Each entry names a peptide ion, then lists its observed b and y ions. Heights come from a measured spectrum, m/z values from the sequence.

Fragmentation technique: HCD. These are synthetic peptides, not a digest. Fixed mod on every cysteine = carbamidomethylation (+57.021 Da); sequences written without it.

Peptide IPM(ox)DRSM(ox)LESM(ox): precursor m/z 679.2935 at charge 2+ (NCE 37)
166.053; 98.1 y1+
211.144; 5.5 b2+
253.085; 100.0 y2+
382.128; 3.2 y3+
432.191; 21.8 b7++
473.206; 1.1 b4+
488.733; 2.4 b8++
495.212; 2.3 y4+
553.254; 1.9 b9++
622.751; 10.6 y10++
629.308; 1.7 b5+
716.340; 1.8 b6+
863.375; 15.0 b7+
976.459; 3.3 b8+
1000.407; 5.1 y8+
1105.502; 6.0 b9+
1147.443; 4.2 y9+
1192.534; 1.2 b10+
1244.496; 2.1 y10+

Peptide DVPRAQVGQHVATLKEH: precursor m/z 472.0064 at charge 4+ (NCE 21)
156.077; 1.2 y1+
215.103; 7.8 b2+
285.119; 0.2 y2+
334.180; 0.1 b6++
399.229; 0.2 y7++
467.759; 2.1 y8++
468.257; 0.5 b4+
525.290; 0.5 y14+++
526.298; 0.2 y4+
557.641; 100.0 y15+++
560.299; 0.8 y10++
594.318; 0.2 b11++
609.833; 0.5 y11++
627.346; 0.3 y5+
667.352; 0.2 b6+
698.383; 1.0 y6+
797.452; 0.3 y7+

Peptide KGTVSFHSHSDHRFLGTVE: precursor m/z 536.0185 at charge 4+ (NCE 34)
148.060; 100.0 y1+
186.124; 4.2 b2+
247.129; 9.1 y2+
287.171; 1.2 b3+
379.203; 2.1 b7++
386.240; 1.4 b4+
405.198; 1.0 y4+
422.719; 1.7 b8++
433.214; 2.7 y11+++
473.272; 0.6 b5+
479.759; 0.5 y8++
491.249; 2.8 b9++
492.908; 3.1 b13+++
518.282; 1.3 y5+
534.765; 2.0 b10++
541.931; 2.5 b14+++
579.625; 3.8 b15+++
592.278; 9.3 b11++
598.633; 15.0 b16+++
632.315; 24.4 b17+++
649.318; 3.9 y11++
665.338; 3.7 b18+++
665.350; 3.7 y6+
738.858; 1.1 b13++
757.399; 3.8 b7+
761.363; 0.9 y13++
844.431; 1.5 b8+
897.445; 3.7 b16++
947.969; 4.5 b17++
1183.549; 1.1 b11+

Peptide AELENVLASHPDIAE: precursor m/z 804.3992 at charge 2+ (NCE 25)
148.060; 13.1 y1+
201.087; 34.8 b2+
219.098; 16.1 y2+
314.171; 21.0 b3+
443.214; 16.9 b4+
544.261; 23.1 y5+
557.257; 9.0 b5+
638.812; 5.3 b12++
656.325; 39.1 b6+
681.320; 14.7 y6+
695.354; 7.8 b13++
704.359; 5.5 y13++
730.873; 10.2 b14++
768.352; 29.1 y7+
769.409; 12.0 b7+
839.389; 60.9 y8+
952.473; 100.0 y9+
1051.542; 18.8 y10+
1064.537; 6.9 b10+
1165.585; 34.5 y11+
1276.617; 7.2 b12+
1294.627; 16.5 y12+
1389.701; 6.0 b13+
1407.711; 6.9 y13+

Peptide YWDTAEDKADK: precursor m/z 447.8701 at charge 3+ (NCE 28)
147.113; 11.0 y1+
231.140; 2.4 y4++
262.140; 5.7 y2+
288.653; 8.7 y5++
333.177; 8.8 y3+
350.150; 17.9 b2+
353.174; 1.4 y6++
388.693; 17.8 y7++
439.217; 29.7 y8++
461.272; 8.9 y4+
465.177; 2.9 b3+
496.730; 100.0 y9++
540.735; 0.3 b9++
566.225; 2.5 b4+
576.299; 14.1 y5+
589.770; 47.5 y10++
598.249; 0.9 b10++
637.262; 0.8 b5+
705.341; 21.0 y6+
766.304; 0.3 b6+
776.378; 28.5 y7+
877.426; 15.0 y8+
992.453; 9.4 y9+

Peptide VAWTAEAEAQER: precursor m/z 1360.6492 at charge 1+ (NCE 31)
175.119; 77.1 y1+
304.162; 10.5 y2+
503.257; 100.0 y4+
658.320; 16.4 b6+
703.337; 79.5 y6+
729.357; 17.7 b7+
858.399; 21.5 b8+
903.417; 14.7 y8+
929.436; 17.0 b9+

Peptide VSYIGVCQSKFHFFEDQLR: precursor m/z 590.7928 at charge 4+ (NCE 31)
175.119; 9.5 y1+
187.108; 29.1 b2+
288.203; 1.8 y2+
350.171; 5.7 b3+
404.203; 0.9 y6++
416.262; 20.3 y3+
463.255; 0.6 b4+
477.738; 2.1 y7++
520.277; 1.8 b5+
531.289; 11.8 y4+
546.267; 10.3 y8++
581.275; 22.9 y13+++
614.298; 8.0 y14+++
619.801; 4.8 y9++
633.305; 49.0 y15+++
660.331; 21.7 y5+
671.000; 40.6 y16+++
683.849; 6.1 y10++
725.354; 9.9 y17+++
727.365; 19.8 y11++
754.365; 13.1 y18+++
791.394; 11.3 y12++
807.400; 40.1 y6+
871.409; 67.9 y13++
920.944; 10.7 y14++
949.454; 100.0 y15++
954.468; 27.4 y7+
1005.996; 19.8 y16++
1091.527; 14.9 y8+
1093.522; 1.9 b18++
1238.595; 9.4 y9+
1366.690; 1.7 y10+
1453.722; 1.7 y11+

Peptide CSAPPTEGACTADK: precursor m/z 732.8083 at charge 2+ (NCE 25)
147.113; 0.4 y1+
248.070; 7.1 b2+
262.140; 1.1 y2+
319.107; 21.4 b3+
333.177; 0.7 y3+
416.160; 1.4 b4+
434.225; 0.4 y4+
525.232; 1.6 y10++
573.758; 100.0 y11++
594.255; 1.1 y5+
609.277; 10.5 y12++
614.260; 0.3 b6+
665.292; 0.2 y6+
722.314; 4.8 y7+
743.303; 2.2 b7+
800.324; 0.2 b8+
851.356; 1.8 y8+
871.361; 0.7 b9+
952.404; 1.2 y9+
1049.457; 11.6 y10+
1132.440; 0.2 b11+
1146.510; 44.9 y11+
1203.477; 0.3 b12+
1217.547; 5.6 y12+
1304.579; 0.4 y13+
1318.504; 0.3 b13+

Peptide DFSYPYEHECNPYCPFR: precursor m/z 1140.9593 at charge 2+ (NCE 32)
175.119; 11.7 y1+
263.103; 29.4 b2+
350.135; 28.4 b3+
419.240; 25.2 y3+
579.271; 13.6 y4+
690.285; 23.0 y10++
754.806; 10.9 y11++
839.387; 46.5 y6+
884.864; 100.0 y13++
953.430; 16.7 y7+
966.396; 19.2 y14++
1083.446; 9.1 y16++
1113.460; 40.4 y8+
1242.503; 38.4 y9+
1379.562; 46.1 y10+
1442.532; 9.9 b11+
1508.604; 17.3 y11+
1671.668; 11.1 y12+
1768.721; 44.8 y13+

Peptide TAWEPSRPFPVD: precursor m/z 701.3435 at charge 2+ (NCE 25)
173.092; 7.7 b2+
330.166; 15.5 y3+
359.171; 16.4 b3+
457.740; 6.6 y8++
488.214; 17.3 b4+
536.764; 1.8 b9++
574.287; 2.2 y5+
585.291; 4.7 b10++
615.301; 18.7 y10++
634.825; 4.9 b11++
828.400; 4.8 b7+
914.473; 100.0 y8+
1043.516; 26.6 y9+
1072.521; 19.4 b9+
1229.595; 10.6 y10+